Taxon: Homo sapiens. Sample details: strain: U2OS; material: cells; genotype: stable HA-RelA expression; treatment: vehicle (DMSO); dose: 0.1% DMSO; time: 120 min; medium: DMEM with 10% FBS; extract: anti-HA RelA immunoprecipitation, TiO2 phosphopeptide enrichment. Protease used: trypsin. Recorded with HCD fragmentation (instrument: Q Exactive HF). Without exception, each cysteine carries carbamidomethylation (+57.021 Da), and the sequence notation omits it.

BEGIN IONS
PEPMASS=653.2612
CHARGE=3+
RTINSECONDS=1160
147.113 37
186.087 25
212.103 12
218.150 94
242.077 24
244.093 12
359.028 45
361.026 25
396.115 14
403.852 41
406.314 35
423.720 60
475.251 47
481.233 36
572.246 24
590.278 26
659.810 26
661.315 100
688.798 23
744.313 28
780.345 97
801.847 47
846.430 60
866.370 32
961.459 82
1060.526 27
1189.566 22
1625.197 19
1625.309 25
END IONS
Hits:
1. GAGDGS[Phospho]DEEVDGKADGAEAK - 0.99
Source protein: Myosin-9 (MYH9, P35579)
Residues the ladder does not order: G1-G3, D4-D7, G12-K13, G16-E18
Assigned peaks:
661.32 → y7+
780.35 → y16-H3PO4++
218.15 → y2+
961.46 → y10+
423.72 → y9++
846.43 → y9+
475.25 → y5+
147.11 → y1+
481.23 → y10++
866.37 → y18-H3PO4++
1060.53 → y11+
659.81 → y13++
590.28 → y6+
186.09 → b3+
1189.57 → y12+
244.09 → internal AGD